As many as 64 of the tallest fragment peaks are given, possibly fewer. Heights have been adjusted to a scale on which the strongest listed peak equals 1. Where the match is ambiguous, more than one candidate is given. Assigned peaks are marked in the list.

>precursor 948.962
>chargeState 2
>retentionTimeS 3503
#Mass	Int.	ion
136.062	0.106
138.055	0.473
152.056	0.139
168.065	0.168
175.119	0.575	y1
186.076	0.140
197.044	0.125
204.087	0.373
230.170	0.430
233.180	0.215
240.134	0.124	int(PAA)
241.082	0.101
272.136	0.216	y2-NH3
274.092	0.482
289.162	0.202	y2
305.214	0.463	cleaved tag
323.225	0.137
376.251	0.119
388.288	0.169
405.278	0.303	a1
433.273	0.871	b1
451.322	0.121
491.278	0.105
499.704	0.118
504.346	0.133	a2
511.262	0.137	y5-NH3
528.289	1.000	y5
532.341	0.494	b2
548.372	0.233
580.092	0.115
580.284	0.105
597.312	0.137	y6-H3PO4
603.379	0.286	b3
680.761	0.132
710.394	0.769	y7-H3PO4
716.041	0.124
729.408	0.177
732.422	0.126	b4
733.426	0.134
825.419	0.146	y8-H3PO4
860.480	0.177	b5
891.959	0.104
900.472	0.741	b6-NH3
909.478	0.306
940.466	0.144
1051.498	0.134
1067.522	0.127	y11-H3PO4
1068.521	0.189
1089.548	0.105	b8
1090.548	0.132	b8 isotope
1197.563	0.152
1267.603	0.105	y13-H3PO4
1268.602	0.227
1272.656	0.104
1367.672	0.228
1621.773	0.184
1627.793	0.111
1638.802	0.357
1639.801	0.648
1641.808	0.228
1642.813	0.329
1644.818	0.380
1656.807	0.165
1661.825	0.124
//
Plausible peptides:
* (+304.21)-QVAEQGGDLS(+79.97)PAANR (prob. 0.99)
PTMs: a TMTpro tag on the N-terminus and phosphorylation on S10; Elemental formula: C69[13C]7H127N22[15N]2O30P; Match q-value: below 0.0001; Protein: Serine/threonine-protein kinase 10 (STK10, O94804); Protein's organism: Homo sapiens; Precursor neutral mass: 1895.909 Da; Order not fixed by the main ion series: G6-D8, L9-S10, P11-A13

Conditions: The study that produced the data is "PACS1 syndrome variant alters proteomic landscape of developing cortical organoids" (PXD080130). The sample was taken from Homo sapiens. Sample conditions: material: cortical organoids. The digesting enzyme was trypsin. The mass spectrometer used was Orbitrap Fusion Lumos, with HCD as the fragmentation method.